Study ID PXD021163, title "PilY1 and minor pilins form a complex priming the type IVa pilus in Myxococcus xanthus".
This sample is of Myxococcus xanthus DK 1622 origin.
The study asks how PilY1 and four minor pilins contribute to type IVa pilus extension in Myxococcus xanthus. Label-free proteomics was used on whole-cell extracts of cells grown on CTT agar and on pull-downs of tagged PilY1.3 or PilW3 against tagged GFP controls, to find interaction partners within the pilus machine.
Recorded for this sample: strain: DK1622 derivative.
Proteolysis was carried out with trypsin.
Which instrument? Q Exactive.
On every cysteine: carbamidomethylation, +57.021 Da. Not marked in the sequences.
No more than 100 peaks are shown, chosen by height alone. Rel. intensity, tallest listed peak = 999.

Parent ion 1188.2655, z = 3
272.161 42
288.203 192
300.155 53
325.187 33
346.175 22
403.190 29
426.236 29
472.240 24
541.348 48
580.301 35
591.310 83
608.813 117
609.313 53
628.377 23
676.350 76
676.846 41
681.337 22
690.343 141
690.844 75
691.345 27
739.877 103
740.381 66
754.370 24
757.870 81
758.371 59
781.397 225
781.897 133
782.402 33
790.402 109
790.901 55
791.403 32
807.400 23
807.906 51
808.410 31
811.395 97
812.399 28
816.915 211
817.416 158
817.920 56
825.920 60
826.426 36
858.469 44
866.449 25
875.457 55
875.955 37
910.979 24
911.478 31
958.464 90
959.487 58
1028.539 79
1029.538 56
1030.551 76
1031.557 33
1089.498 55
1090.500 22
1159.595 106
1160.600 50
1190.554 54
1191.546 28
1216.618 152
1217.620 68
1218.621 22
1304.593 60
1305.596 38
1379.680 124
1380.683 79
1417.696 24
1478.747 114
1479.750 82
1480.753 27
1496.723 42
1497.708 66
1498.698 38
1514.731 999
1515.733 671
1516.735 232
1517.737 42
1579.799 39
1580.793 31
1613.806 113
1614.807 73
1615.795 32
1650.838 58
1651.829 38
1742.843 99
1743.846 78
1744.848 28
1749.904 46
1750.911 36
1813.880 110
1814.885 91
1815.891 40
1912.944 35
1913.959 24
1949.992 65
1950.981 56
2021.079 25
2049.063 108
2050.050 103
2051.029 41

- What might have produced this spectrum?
    RGTILSTETAEGYVTAVAEVPLNTMFGYSTDLR (confident)

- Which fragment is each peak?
  272.161,int. GTI
288.203,y2
300.155,int. VAE
325.187,int. PLN
426.236,int. PLNT
541.348,b5
580.301,b11++
591.310,y5
608.813,b12++
609.313,b12++ isotope
628.377,b6
681.337,b13-H2O++
690.343,b13++
690.844,b13++ isotope
691.345,b13++ 2nd isotope
739.877,b14++
740.381,b14++ isotope
754.370,y6
757.870,y13++
758.371,y13++ isotope
781.397,b15-H2O++
781.897,b15-H2O++ isotope
782.402,b15-H2O++ 2nd isotope
790.402,b15++
790.901,b15++ isotope
791.403,b15++ 2nd isotope
807.400,y14++
811.395,y7
812.399,y7 isotope
816.915,b16-H2O++
817.416,b16-H2O++ isotope
817.920,b16-H2O++ 2nd isotope
825.920,b16++
826.426,b16++ isotope
858.469,b8
866.449,b17-H2O++
875.457,b17++
875.955,b17++ isotope
910.979,b18++
911.478,b18++ isotope
958.464,y8
1030.551,b10
1031.557,b10 isotope
1089.498,y9
1090.500,y9 isotope
1159.595,b11
1160.600,b11 isotope
1190.554,y10
1216.618,b12
1217.620,b12 isotope
1218.621,b12 2nd isotope
1304.593,y11
1305.596,y11 isotope
1379.680,b13
1380.683,b13 isotope
1478.747,b14
1479.750,b14 isotope
1480.753,b14 2nd isotope
1496.723,y13-H2O
1497.708,y13-NH3
1514.731,y13
1515.733,y13 isotope
1516.735,y13 2nd isotope
1517.737,y13 3rd isotope
1579.799,b15
1580.793,b15 isotope
1613.806,y14
1614.807,y14 isotope
1650.838,b16
1651.829,b16 isotope
1742.843,y15
1743.846,y15 isotope
1744.848,y15 2nd isotope
1749.904,b17
1750.911,b17 isotope
1813.880,y16
1814.885,y16 isotope
1815.891,y16 2nd isotope
1912.944,y17
1913.959,y17 isotope
1949.992,b19
1950.981,b19 isotope
2049.063,b20
2050.050,b20 isotope

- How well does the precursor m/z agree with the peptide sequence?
  Error +2.4 ppm vs. calculated m/z 1188.2626.